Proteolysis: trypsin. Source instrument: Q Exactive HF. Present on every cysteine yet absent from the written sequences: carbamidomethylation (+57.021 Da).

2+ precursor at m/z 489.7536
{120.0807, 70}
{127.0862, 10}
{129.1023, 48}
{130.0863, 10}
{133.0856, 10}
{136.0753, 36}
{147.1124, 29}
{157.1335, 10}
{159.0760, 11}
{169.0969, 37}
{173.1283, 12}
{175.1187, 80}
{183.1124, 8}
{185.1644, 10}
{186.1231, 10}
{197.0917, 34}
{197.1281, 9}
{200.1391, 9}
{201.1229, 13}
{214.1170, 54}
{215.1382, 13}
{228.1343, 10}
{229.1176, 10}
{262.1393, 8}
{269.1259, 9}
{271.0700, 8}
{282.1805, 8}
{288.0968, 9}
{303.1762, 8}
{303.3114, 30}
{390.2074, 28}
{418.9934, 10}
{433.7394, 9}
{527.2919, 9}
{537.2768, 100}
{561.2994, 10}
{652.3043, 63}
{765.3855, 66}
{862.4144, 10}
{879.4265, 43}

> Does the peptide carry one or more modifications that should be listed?
No reportable modification.

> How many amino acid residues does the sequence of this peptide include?
The peptide has 8 residues.

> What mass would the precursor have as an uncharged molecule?
With 1.00728 as the proton mass, (m/z − 1.00728) × 2 = 977.493 Da.

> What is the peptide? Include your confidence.
VNLDFSQR - confident

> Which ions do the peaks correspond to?
175.12 [y1], 303.18 [y2], 390.21 [y3], 537.28 [y4], 652.30 [y5], 765.39 [y6], 879.43 [y7], 214.12 [b2], 197.09 [b2-17], 186.12 [a2], 200.14 [int NL-28], 201.12 [int LD-28], 228.13 [int NL], 229.12 [int LD], 120.08 [immonium F]

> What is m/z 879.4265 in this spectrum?
That's y7 at m/z 879.4265, in other words the last 7 residues (NLDFSQR), charge 1+.